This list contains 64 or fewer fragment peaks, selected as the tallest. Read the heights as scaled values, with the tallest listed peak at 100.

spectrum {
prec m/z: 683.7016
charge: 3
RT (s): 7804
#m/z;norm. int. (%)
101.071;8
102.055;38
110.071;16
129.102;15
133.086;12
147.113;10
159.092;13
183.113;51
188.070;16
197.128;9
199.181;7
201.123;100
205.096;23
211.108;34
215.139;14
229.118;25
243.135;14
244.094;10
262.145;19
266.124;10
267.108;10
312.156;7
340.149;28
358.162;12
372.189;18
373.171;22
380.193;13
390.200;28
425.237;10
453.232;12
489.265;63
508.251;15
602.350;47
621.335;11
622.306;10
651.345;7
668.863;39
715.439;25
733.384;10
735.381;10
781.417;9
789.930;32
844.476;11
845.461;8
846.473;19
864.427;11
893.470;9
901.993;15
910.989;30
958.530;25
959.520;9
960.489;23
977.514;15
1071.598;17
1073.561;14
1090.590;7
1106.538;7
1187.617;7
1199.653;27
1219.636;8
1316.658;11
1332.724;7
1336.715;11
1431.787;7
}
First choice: EVEILEHQLNELIVQDK (confidence 99%)
Modified residues: none
Molecular formula: C90H149N23O31
Monoisotopic mass: 2048.0790 Da
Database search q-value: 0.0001
Species: Saccharomyces cerevisiae
Precursor neutral mass: 2048.083 Da
What each peak is: 201.123: a2, 489.265: y4, 602.350: y5, 668.863: y11++, 102.055: a1, 211.108: b2-H2O, 789.930: y13++, 910.989: y15++, 340.149: b3-H2O, 390.200: y3, 1199.653: y10, 958.530: y8, 715.439: y6, 229.118: b2, 960.489: b8-H2O, 373.171: y3-NH3, 846.473: y14++, 262.145: y2, 372.189: y3-H2O, 1071.598: y9, 110.071: imm. H, 508.251: int. LEHQ, 901.993: y15-H2O++, 129.102: y1-H2O, 215.139: int. EI-CO, 243.135: int. EI, 1073.561: b9-H2O, 380.193: int. LEH, 453.232: b4-H2O, 358.162: b3, 1316.658: b11-H2O, 1336.715: y11, 844.476: y7, 733.384: y12++, 267.108: int. EH, 244.094: int. NE, 147.113: y1, 266.124: int. HQ, 781.417: y13-NH3++, 101.071: imm. Q, 1187.617: b10-H2O

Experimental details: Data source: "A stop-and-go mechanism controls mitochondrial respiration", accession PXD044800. Taxon: Saccharomyces cerevisiae. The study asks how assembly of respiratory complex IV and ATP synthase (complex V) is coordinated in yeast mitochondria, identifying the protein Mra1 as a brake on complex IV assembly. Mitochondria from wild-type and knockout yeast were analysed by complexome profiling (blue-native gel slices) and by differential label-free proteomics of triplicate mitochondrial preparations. Sample conditions: material: mitochondria. Protease used: trypsin. The data come from Orbitrap Exploris 480.